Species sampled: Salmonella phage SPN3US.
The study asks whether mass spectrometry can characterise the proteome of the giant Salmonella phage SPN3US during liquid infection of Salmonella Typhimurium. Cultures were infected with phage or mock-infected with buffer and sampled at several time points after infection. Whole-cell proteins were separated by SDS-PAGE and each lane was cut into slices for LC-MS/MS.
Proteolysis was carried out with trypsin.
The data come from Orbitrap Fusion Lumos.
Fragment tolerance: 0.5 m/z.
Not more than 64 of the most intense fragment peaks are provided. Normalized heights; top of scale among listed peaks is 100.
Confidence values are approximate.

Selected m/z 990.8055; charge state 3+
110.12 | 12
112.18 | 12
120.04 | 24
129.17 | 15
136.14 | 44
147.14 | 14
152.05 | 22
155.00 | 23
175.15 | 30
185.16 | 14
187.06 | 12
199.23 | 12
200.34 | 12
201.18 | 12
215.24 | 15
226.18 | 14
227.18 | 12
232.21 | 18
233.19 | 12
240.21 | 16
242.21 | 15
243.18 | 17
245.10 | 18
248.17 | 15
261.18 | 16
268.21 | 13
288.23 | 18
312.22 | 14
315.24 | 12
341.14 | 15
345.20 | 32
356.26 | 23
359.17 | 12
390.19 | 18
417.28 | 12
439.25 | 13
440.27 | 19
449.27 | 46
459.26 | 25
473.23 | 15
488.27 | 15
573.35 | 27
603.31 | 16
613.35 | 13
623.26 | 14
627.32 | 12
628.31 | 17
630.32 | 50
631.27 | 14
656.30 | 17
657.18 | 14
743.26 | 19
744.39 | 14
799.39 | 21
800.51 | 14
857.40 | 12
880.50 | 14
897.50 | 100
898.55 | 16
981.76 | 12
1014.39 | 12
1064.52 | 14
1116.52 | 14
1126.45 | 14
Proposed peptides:
#1 GALEAM[+15.9949]GLDLEELIDEENDPGLGNGGLGR, probability 0.99
Monoisotopic mass: 2969.3924 Da
Mass error: +0.8 ppm
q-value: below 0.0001
Observed mass: 2969.395 Da
Residues the ladder does not order: G1-L3, E4-E11, E12-E17, N18-D19, P20-L22
Peak assignments: y1 = 175.15 | y2 = 232.21 | b3 = 242.21 | y3 = 345.20 | y10 2+ = 449.27 | y5 = 459.26 | y6 = 573.35 | y7-NH3 = 613.35 | b7-H2O or y13 2+ = 628.31 | y7 = 630.32 | y7 iso1 = 631.27 | y10-NH3 = 880.50 | y10 = 897.50 | y10 iso1 = 898.55 | b11 = 1116.52 | y12 = 1126.45